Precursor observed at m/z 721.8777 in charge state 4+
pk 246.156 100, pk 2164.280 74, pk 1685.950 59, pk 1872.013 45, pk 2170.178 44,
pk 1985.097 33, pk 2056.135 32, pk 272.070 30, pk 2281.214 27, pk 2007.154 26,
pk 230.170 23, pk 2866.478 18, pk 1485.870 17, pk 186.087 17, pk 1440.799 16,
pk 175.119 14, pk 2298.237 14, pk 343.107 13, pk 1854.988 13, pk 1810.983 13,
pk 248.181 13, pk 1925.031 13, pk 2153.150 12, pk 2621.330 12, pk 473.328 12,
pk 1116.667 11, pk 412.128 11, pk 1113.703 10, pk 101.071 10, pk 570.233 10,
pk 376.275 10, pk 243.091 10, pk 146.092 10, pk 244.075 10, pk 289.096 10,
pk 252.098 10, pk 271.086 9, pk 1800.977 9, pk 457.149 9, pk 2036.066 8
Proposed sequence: QC(+57.02)ANLQNAIADAEQRGELALK(+229.16)DAR, probability 90%
PTMs: carbamidomethylation on C2 and a TMT 6/10/11-plex tag on K21 | Elemental formula: C116[13C]4H203N38[15N]O41S | Precursor error: -0.2 ppm | Species: Homo sapiens | Observed mass: 2883.482 Da | Residues the ladder does not order: Q1-C2, A3-L5, A12-E13, Q14-D22
Peaks accounted for: a_1 (101.071); y_1 (175.119); AN internal (186.087); tag ion (230.170); y_2 (246.156); b_2-H2O (271.086); b_2-NH3 (272.070); b_2 (289.096); b_3-NH3 (343.107); b_4-NH3 (457.149); b_5-NH3 (570.233); y_11 (1485.870); y_13 (1685.950); y_14 (1800.977); y_15-NH3 (1854.988); y_15 (1872.013); y_16 (1985.097); y_17 (2056.135); y_18-NH3 (2153.150); y_18 (2170.178); y_19-NH3 (2281.214); y_19 (2298.237); b_22-H2O (2621.330)

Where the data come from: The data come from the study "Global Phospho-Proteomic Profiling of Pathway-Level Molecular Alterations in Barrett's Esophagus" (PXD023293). The material is from Homo sapiens. Conditions of this sample: material: esophageal biopsy; multiplexed: Barrett's esophagus, paired adjacent normal and non-Barrett's control biopsies. Peptides were generated by digestion with trypsin. Acquired on Q Exactive HF-X. The peak lists were processed by MaxQuant, which moves fragments of known charge to their 1+ m/z.